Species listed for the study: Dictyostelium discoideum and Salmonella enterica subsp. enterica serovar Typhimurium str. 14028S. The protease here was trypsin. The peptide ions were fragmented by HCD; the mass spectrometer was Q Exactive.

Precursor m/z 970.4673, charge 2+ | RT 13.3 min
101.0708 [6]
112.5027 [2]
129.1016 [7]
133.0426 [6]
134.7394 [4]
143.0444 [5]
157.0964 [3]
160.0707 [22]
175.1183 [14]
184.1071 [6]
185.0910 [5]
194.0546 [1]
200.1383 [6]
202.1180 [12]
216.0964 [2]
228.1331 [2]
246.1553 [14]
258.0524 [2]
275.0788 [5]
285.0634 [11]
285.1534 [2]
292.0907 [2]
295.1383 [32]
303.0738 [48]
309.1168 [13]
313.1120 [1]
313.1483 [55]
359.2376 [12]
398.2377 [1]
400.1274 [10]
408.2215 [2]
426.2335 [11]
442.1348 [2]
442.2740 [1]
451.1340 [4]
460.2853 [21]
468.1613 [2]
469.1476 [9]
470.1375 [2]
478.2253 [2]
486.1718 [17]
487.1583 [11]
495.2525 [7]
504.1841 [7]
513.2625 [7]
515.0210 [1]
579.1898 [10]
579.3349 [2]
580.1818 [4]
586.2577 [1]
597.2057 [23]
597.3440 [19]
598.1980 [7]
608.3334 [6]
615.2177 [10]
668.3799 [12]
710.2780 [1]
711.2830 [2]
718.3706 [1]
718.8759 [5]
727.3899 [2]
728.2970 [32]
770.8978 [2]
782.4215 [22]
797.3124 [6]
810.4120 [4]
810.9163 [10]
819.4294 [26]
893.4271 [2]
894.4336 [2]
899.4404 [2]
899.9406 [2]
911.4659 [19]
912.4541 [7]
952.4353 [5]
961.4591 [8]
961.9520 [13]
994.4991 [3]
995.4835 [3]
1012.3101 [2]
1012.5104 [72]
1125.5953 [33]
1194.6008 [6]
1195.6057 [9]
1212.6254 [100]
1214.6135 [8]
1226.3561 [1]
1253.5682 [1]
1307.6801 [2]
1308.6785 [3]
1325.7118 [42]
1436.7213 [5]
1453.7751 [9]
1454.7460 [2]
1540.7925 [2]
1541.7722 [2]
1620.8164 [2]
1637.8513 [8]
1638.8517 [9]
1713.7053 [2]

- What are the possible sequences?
  [Formyl]-NC[Carbamidomethyl]PSQLSITENAHTLAR (90%)

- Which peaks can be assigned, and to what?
  Q immonium at 101.0708 | C(cam) immonium at 133.0426 | b1 at 143.0444 | internal PS-28 at 157.0964 | y1 at 175.1183 | internal PS at 185.0910 | internal SQ at 216.0964 | y2 at 246.1553 | a2 at 275.0788 | b2-18 at 285.0634 | internal PSQ-18 at 295.1383 | b2 at 303.0738 | internal PSQ at 313.1483 | y3 at 359.2376 | b3 at 400.1274 | internal PSQL at 426.2335 | y4-18 at 442.2740 | y4 at 460.2853 | b4-18 at 469.1476 | b4 at 487.1583 | internal PSQLS at 513.2625 | y5-18 at 579.3349 | b5-18 at 597.2057 | y5 at 597.3440 | b5 at 615.2177 | y6 at 668.3799 | y13-17^2+ at 718.8759 | y13^2+ at 727.3899 | b6 at 728.2970 | y14^2+ at 770.8978 | y7 at 782.4215 | b7-18 at 797.3124 | y15-17^2+ at 810.9163 | y15^2+ at 819.4294 | y8-17 at 894.4336 | y16^2+ at 899.4404 | y16^2+ isotope at 899.9406 | y8 at 911.4659 | p-18^2+ at 961.4591 | p-17^2+ at 961.9520 | y9-18 at 994.4991 | y9-17 at 995.4835 | y9 at 1012.5104 | y10 at 1125.5953 | y11-17 at 1195.6057 | y11 at 1212.6254 | y12-17 at 1308.6785 | y12 at 1325.7118 | y13 at 1453.7751 | y14 at 1540.7925 | y15-17 at 1620.8164 | y15 at 1637.8513 | y15 isotope at 1638.8517

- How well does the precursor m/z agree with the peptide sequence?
  The m/z calculates to 970.4682, so the error is -0.9 ppm.

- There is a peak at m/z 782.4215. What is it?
  Assignment for m/z 782.4215: y7, i.e. the last 7 residues (NAHTLAR), charge 1+.